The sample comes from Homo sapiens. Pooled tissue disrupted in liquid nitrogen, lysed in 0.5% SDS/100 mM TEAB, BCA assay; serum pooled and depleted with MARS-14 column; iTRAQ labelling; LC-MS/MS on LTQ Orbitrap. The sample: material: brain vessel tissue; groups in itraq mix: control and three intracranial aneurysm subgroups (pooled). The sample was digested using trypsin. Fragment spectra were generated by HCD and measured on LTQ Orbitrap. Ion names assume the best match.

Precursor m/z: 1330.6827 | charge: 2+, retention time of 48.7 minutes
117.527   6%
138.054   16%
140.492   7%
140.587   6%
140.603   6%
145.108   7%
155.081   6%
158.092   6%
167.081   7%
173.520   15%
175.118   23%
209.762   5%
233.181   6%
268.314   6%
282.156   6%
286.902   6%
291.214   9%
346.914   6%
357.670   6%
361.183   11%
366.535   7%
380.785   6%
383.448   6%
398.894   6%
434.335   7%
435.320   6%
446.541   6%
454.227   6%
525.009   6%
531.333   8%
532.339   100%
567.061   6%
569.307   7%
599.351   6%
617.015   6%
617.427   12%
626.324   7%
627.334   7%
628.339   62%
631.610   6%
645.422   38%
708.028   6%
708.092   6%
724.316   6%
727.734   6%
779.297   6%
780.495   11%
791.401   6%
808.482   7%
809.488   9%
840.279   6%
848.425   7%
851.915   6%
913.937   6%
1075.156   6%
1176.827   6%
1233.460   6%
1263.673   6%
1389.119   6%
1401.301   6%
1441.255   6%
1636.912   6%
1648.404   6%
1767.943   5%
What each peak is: 175.12 (y1 +R) | 361.18 (y3 +AD) | 628.34 (y6 +PGI) | 791.40 (y7 +Y) | 532.34 (b2 +(itraq4)-K(itraq4)D) | 645.42 (b3 +L) | 808.48 (b4 +Y) | 158.09 (y1-17) | 617.43 (a3) | 155.08 (internal-PG) | 454.23 (internal-PGIAD) | 145.11 (whole tag)
Ranked matches:
1. (itraq4)-K(itraq4)DLYANNVLSGGTTM(ox)YPGIADR	90%
PTMs: an iTRAQ 4-plex tag on the N-terminus, an iTRAQ 4-plex tag on K1 and oxidation on M15; Elemental formula: C110[13C]6H186N30[15N]2O37S; Calculated mass: 2659.3519 Da; Precursor error: -0.4 ppm; Cleavages seen: 7 of 21; Neutral mass: 2659.351 Da; Order not shown by the fragments: K1-D2, A5-M15, P17-I19, A20-D21